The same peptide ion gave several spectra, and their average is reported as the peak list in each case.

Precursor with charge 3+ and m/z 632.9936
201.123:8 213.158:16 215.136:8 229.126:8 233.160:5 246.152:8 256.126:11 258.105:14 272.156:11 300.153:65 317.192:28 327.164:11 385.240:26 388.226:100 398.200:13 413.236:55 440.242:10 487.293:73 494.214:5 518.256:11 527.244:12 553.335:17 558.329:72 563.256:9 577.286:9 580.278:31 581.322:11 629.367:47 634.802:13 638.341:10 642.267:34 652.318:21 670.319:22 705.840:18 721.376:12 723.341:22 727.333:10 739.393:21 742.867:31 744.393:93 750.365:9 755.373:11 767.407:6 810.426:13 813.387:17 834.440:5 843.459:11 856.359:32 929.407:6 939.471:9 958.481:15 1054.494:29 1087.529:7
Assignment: IGEIPAGTAEDVDAAVAAAR, 0.99
Modifications: none | Monoisotopic mass: 1895.9589 Da | Intensity explained: 70%
Annotation:
m/z 246.152: y2
m/z 317.192: y3
m/z 388.226: y4
m/z 487.293: y5
m/z 558.329: y6
m/z 629.367: y7
m/z 744.393: y8
m/z 843.459: y9
m/z 958.481: y10
m/z 1087.529: y11
m/z 742.867: y16^2
m/z 300.153: b3
m/z 413.236: b4
m/z 581.322: b6
m/z 638.341: b7
m/z 739.393: b8
m/z 810.426: b9
m/z 939.471: b10
m/z 1054.494: b11
m/z 229.126: y2-NH3
m/z 721.376: b8-H2O
m/z 272.156: a3
m/z 385.240: a4
m/z 553.335: a6
m/z 258.105: DAA internal
m/z 327.164: PAGT internal
m/z 398.200: PAGTA internal
m/z 527.244: PAGTAE internal

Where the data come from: The sample was taken from Zea mays. Which fragmentation method? CID.